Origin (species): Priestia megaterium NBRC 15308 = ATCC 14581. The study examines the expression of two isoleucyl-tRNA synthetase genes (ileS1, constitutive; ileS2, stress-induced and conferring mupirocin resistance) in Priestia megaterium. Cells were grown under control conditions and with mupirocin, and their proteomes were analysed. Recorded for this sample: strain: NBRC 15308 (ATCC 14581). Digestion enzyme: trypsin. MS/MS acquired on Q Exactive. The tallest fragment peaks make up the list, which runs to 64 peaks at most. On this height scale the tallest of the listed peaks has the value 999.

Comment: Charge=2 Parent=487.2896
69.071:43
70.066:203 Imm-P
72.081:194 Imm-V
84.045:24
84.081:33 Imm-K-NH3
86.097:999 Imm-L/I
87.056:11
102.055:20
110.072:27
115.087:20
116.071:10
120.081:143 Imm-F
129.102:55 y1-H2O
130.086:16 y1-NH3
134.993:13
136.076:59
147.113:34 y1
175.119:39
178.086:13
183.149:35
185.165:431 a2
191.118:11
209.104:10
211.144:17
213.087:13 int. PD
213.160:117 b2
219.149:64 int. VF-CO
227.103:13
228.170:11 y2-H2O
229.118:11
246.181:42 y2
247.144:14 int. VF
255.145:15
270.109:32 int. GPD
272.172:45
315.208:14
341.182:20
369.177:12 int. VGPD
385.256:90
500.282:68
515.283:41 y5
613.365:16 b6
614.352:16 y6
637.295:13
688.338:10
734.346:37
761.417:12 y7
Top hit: IVFVGPDVK
Conf.: high, 99%
Mods: none
Elemental formula: C47H76N10O12
Theoretical neutral mass: 972.5644 Da
Error: +0.2 ppm
Backbone bonds with an ion: 6 of 8
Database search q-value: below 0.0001
Taxon: Priestia megaterium
Observed mass: 972.565 Da
Order not fixed by the main ion series: I1-V2, G5-P6
Further peaks fit a co-eluting peptide: LAHEGEPLIDLPR/3 at m/z 487.27, with y1 175.119, y2 272.172, y3 385.256, y4 500.282, b6 637.295, b7 734.346